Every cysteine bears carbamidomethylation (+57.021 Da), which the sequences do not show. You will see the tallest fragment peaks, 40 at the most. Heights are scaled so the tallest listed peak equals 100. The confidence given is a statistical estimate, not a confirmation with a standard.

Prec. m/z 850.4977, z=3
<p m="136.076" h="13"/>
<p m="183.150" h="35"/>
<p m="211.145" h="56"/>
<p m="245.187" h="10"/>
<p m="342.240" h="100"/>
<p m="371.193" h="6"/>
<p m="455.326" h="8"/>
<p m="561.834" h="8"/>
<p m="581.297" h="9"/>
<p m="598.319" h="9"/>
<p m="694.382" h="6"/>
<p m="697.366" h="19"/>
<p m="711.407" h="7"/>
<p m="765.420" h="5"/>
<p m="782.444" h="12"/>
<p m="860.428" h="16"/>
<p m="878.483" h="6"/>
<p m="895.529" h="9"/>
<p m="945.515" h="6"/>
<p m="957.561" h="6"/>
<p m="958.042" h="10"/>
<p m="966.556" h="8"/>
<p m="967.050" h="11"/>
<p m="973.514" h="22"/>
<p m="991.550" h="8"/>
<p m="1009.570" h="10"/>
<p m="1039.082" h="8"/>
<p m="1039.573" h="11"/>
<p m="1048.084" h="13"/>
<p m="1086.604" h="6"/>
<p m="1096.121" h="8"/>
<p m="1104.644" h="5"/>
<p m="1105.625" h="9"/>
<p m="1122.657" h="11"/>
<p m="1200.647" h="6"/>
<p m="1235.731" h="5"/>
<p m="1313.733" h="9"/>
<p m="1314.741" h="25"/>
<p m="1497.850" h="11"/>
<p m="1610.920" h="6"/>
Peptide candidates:
- QLEQVIAINLLPSRDIQYLPLI (prob. 99%)
Modifications: none | Mass error: +3.3 ppm | Explained intensity: 79% | Bonds covered: 12 of 21 | Observed mass: 2548.471 Da
Fragment ions: 136.076 [Imm-Y]; 183.150 [internal-LP-CO]; 211.145 [internal-LP]; 245.187 [y2]; 342.240 [y3]; 371.193 [b3]; 455.326 [y4]; 581.297 [b5-NH3]; 598.319 [b5]; 694.382 [b6-NH3]; 697.366 [internal-PSRDIQ]; 711.407 [b6]; 765.420 [b7-NH3]; 782.444 [b7]; 895.529 [b8]; 958.042 [b17-NH3++]; 966.556 [b17++]; 967.050 [b17++ M+1]; 1009.570 [b9]; 1039.082 [b18-H2O++]; 1039.573 [b18-NH3++]; 1048.084 [b18++]; 1096.121 [b19-NH3++]; 1105.625 [b10-NH3]; 1122.657 [b10]; 1235.731 [b11]; 1314.741 [y11]

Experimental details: The proteins were cleaved with trypsin. The instrument was Orbitrap Fusion Lumos, and the fragmentation method was HCD.